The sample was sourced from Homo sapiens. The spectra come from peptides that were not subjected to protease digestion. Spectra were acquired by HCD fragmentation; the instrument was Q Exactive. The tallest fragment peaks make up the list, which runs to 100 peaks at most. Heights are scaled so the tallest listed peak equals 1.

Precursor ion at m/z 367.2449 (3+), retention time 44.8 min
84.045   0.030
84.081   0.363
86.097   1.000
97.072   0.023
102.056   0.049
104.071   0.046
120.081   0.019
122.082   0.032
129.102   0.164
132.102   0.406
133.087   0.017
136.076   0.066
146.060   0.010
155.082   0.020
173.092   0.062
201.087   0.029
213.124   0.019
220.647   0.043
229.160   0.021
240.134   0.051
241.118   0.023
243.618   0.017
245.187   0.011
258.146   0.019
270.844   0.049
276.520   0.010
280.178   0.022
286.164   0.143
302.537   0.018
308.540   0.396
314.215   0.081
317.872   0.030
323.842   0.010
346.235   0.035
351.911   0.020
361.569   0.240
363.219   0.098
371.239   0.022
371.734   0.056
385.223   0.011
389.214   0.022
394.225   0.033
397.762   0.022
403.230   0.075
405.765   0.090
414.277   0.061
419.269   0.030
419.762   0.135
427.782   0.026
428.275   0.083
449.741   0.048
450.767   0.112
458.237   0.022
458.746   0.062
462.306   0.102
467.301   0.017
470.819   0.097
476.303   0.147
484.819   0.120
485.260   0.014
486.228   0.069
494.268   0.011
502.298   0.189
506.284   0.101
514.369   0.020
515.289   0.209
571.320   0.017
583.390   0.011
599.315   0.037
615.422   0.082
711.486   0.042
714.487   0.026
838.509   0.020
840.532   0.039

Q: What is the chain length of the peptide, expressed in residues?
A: The peptide is 9 residues long.

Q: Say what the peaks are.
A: 84.05 = immonium E-H2O; 84.08 = immonium K-NH3; 86.10 = immonium L/I; 102.06 = immonium E; 132.10 = y1; 240.13 = b2-H2O; 241.12 = b2-NH3; 245.19 = y2; 258.15 = b2; 361.57 = p-NH3+++; 363.22 = b6-NH3++; 371.24 = internal-TRI; 371.73 = b6++; 419.27 = b7-H2O++; 419.76 = b7-NH3++; 428.28 = b7++; 467.30 = b4-H2O; 476.30 = b8-NH3++; 484.82 = b8++; 514.37 = y4; 615.42 = y5; 714.49 = y6; 838.51 = b7-NH3

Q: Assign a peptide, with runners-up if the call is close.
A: KEKVTRIIL, probability 98%

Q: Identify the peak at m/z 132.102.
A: m/z 132.102: y1, the last residue (L), charge 1+.

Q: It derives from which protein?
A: V-type proton ATPase subunit H (ATP6V1H, Q9UI12), residues 278 to 286.

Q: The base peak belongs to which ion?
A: What appears at m/z 86.097 is immonium L/I, namely the immonium ion of leucine or isoleucine.

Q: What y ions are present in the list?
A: y1, y2, y4, y5 and y6.